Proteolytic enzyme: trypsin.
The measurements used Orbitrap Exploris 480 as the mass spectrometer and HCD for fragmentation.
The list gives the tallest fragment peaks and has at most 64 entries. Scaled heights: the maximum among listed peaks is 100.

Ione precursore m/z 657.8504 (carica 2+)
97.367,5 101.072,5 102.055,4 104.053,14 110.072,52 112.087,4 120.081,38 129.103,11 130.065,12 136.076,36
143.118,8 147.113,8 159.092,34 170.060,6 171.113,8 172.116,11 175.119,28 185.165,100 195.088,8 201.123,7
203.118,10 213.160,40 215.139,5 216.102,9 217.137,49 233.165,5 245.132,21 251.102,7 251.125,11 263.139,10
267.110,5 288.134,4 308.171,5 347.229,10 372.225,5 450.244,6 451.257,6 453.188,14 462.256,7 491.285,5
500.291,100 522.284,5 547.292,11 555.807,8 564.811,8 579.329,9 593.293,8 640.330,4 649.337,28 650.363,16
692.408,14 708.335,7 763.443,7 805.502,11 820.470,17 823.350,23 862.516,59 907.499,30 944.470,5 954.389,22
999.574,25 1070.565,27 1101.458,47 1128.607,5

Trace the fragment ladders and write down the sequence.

The 2+ precursor at m/z 657.8504 corresponds to a neutral mass of 1313.686 Da.

For the y series, read from the C-terminus and start from water plus a proton (19.018):
y1 175.119: +156.101 = R
y(n) 579.329: +404.210 = a gap that this step does not resolve
y(n) 692.408: +113.079 = L/I
y(n) 805.502: +113.094 = L/I
y(n) 862.516: +57.014 = G
y(n) 999.574: +137.058 = H
y(n) 1128.607: +129.033 = E
Delta (MH+ - last y): 186.09 = W

Sequence with mass gaps: WEHGLL<gap 404.210>R. Mass does not tell L from I, so L stands for either.

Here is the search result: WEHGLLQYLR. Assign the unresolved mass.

QYL weighs 404.206, for the gap of 404.210.
The peptide's calculated mass is 1313.688 Da.

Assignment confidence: near certain
Assignments: 101.072 = Q immonium; 102.055 = E immonium; 110.072 = H immonium; 112.087 = R-NH3 immonium; 136.076 = Y immonium; 159.092 = W immonium; 175.119 = y1; 288.134 = a2; 308.171 = internal HGL; 453.188 = b3; 500.291 = y8++; 555.807 = y9-H2O++; 564.811 = y9++; 579.329 = y4; 649.337 = precursor-NH3++; 692.408 = y5; 805.502 = y6; 862.516 = y7; 999.574 = y8; 1128.607 = y9
Probable second peptide in the scan: VIFMDDMDSLK [z=2] - 147.113 = y1; 213.160 = b2; 347.229 = y3; 462.256 = y4; 593.293 = y5; 823.350 = y7; 954.389 = y8; 1101.458 = y9